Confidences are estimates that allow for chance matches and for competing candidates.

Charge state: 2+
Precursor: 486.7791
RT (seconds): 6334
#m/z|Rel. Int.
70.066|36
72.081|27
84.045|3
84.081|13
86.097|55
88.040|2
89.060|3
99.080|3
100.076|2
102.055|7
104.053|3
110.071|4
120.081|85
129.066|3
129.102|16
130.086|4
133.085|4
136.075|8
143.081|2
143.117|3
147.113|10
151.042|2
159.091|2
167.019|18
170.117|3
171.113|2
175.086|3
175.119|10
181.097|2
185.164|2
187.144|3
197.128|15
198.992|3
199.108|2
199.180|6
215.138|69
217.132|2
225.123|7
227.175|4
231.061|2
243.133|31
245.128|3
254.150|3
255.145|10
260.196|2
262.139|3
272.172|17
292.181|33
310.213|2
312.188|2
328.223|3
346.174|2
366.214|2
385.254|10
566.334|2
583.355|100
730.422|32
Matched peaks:
175.119 → y1 +R
272.172 → y2 +P
385.254 → y3 +I
583.355 → y5 +PT
292.181 → y5(2+)
730.422 → y6 +F
243.133 → b2 +EI
255.145 → y2-NH3
225.123 → b2-H2O
102.055 → a1
215.138 → a2
171.113 → int. PT-CO
181.097 → int. PT-H2O
199.108 → int. PT
217.132 → int. FP-CO
245.128 → int. FP
346.174 → int. FPT
70.066 → P immonium
84.045 → E-H2O immonium
86.097 → L/I immonium
120.081 → F immonium
Interpretation: EIFPTIPR, firm
Modified residues: none
Theoretical neutral mass: 971.5440 Da
Precursor error: -0.4 ppm
Backbone bonds with an ion: 5 of 7
Taxon: Saccharomyces cerevisiae
Order not fixed by the main ion series: E1-I2, P4-T5

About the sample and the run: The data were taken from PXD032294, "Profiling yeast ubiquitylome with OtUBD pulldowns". Sample from Saccharomyces cerevisiae. Experimental condition: material: whole cell lysate, affinity pulldown eluate; medium: YPD; time: mid-exponential phase. Protease used: trypsin. Note that the instrument was Q Exactive.